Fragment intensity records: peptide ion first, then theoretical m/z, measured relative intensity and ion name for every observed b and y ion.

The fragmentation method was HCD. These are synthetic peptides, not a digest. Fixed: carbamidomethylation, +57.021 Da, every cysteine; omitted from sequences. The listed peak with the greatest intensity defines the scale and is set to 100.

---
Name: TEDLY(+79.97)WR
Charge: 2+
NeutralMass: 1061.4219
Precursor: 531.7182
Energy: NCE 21
mz: [832.339, 231.098, 604.228, 346.124, 717.312, 361.198, 459.209, 481.194, 416.673, 961.382, 175.119, 702.238, 359.160]
h: [100, 53, 23, 17, 16, 8, 4, 4, 3, 3, 2, 2, 1]
ann: ["y5", "b2", "y3", "b3", "y4", "y2", "b4", "y6^2", "y5^2", "y6", "y1", "b5", "y4^2"]

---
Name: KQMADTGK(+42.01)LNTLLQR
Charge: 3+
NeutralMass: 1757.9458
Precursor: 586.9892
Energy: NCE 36
mz: [744.436, 630.393, 857.520, 416.262, 529.346, 902.440, 175.119, 303.178, 574.265, 732.334, 459.238, 675.313, 388.201, 1015.524, 257.161]
h: [100, 55, 55, 51, 43, 39, 30, 21, 20, 15, 10, 8, 7, 7, 2]
ann: ["y6", "y5", "y7", "y3", "y4", "b8", "y1", "y2", "b5", "b7", "b4", "b6", "b3", "b9", "b2"]

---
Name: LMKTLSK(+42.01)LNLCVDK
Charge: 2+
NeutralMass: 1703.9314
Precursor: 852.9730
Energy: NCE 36
mz: [521.239, 262.140, 748.366, 1118.587, 861.450, 474.274, 634.323, 147.113, 1231.672, 1332.719, 361.208, 1031.555, 730.911, 245.132, 796.431, 1071.623, 587.359]
h: [100, 79, 64, 57, 45, 44, 44, 41, 35, 30, 25, 24, 11, 9, 8, 8, 6]
ann: ["y4", "y2", "y6", "y9", "y7", "b4", "y5", "y1", "y10", "y11", "y3", "y8", "y12^2", "b2", "y13^2", "b9", "b5"]

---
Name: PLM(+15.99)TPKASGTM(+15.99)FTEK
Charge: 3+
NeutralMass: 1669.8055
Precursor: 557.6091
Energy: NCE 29
mz: [558.274, 730.842, 787.384, 606.800, 211.144, 657.324, 916.408, 147.113, 459.227, 987.445, 358.180, 829.376, 378.210, 524.271, 377.203, 671.307, 276.155, 1212.593, 556.280, 574.278, 772.355, 421.726, 684.375, 342.691, 415.192, 647.812, 698.336, 494.226, 386.681, 458.708, 500.760, 1000.513, 1115.540]
h: [100, 85, 65, 41, 39, 33, 29, 26, 23, 21, 20, 18, 17, 17, 11, 11, 9, 9, 8, 8, 8, 6, 6, 5, 5, 5, 5, 3, 2, 2, 2, 2, 2]
ann: ["y10^2", "y13^2", "y14^2", "y11^2", "b2", "y12^2", "y8", "y1", "b4", "y9", "b3", "y7", "b7^2", "y4", "y3", "y5", "y2", "y11", "b5", "b11^2", "y6", "b8^2", "b6", "b6^2", "y7^2", "b12^2", "b13^2", "y9^2", "y6^2", "y8^2", "b10^2", "b10", "y10"]

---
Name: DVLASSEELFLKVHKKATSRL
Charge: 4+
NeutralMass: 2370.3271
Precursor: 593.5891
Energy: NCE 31
mz: [719.751, 682.057, 658.377, 215.103, 714.446, 629.367, 987.063, 770.988, 328.187, 835.509, 675.415, 640.912, 943.547, 900.031, 584.370, 470.788, 547.320, 600.356, 402.259, 803.510, 399.224, 520.322, 557.342, 1022.581, 132.102, 514.328, 940.569, 338.211, 476.283, 1039.637]
h: [100, 99, 80, 49, 27, 23, 20, 18, 17, 15, 11, 9, 9, 8, 6, 5, 5, 5, 4, 4, 3, 3, 3, 3, 2, 2, 2, 1, 1, 1]
ann: ["y19^3", "y18^3", "y17^3", "b2", "y12^2", "y16^3", "y17^2", "y13^2", "b3", "y14^2", "y6", "y11^2", "y16^2", "y15^2", "y10^2", "y8^2", "y5", "y15^3", "y7^2", "y7", "b4", "y9^2", "y14^3", "y18^2", "y1", "y13^3", "y8", "y6^2", "y4", "y9"]

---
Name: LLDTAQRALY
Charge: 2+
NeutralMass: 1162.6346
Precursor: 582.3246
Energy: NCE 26
mz: [937.474, 227.175, 869.484, 435.246, 822.447, 982.568, 182.081, 721.399, 650.362, 342.202, 1050.558, 491.788, 295.165, 522.303, 798.447, 399.727, 443.250, 514.287, 525.783, 469.241]
h: [100, 30, 27, 26, 22, 18, 17, 17, 15, 12, 11, 9, 8, 6, 4, 3, 3, 3, 3, 1]
ann: ["y8", "b2", "b8", "b8^2", "y7", "b9", "y1", "y6", "y5", "b3", "y9", "b9^2", "y2", "y4", "b7", "b7^2", "b4", "b5", "y9^2", "y8^2"]

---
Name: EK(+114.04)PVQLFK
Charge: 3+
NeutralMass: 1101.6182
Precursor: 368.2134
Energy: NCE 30
mz: [147.113, 294.181, 407.265, 535.324, 366.226, 731.445, 372.188, 634.392, 568.309, 204.136]
h: [100, 88, 47, 39, 38, 35, 29, 28, 10, 6]
ann: ["y1", "y2", "y3", "y4", "y6^2", "y6", "b2", "y5", "b4", "y3^2"]

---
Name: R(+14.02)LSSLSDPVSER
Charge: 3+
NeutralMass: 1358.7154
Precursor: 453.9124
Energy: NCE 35
mz: [587.315, 458.272, 391.194, 490.262, 773.415, 175.119, 294.161, 571.356, 658.388, 789.374, 304.162, 702.342, 284.208, 371.240]
h: [100, 76, 67, 51, 43, 36, 32, 24, 10, 7, 6, 6, 3, 3]
ann: ["y5", "b4", "y3", "y4", "b7", "y1", "y5^2", "b5", "b6", "y7", "y2", "y6", "b2", "b3"]

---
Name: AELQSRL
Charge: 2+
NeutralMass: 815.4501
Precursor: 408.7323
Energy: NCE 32
mz: [616.378, 503.294, 201.087, 375.235, 745.420, 308.692, 288.203, 252.150, 314.171]
h: [100, 79, 45, 35, 10, 5, 3, 2, 2]
ann: ["y5", "y4", "b2", "y3", "y6", "y5^2", "y2", "y4^2", "b3"]

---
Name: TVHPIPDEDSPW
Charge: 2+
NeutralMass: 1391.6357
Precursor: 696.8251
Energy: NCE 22
mz: [302.150, 1091.500, 205.097, 594.780, 1004.468, 548.319, 389.182, 201.123, 845.331, 1188.553, 546.254, 338.182]
h: [100, 73, 27, 15, 14, 13, 10, 8, 7, 6, 5, 3]
ann: ["y2", "b10", "y1", "b11^2", "b9", "b5", "y3", "b2", "y7", "b11", "b10^2", "b3"]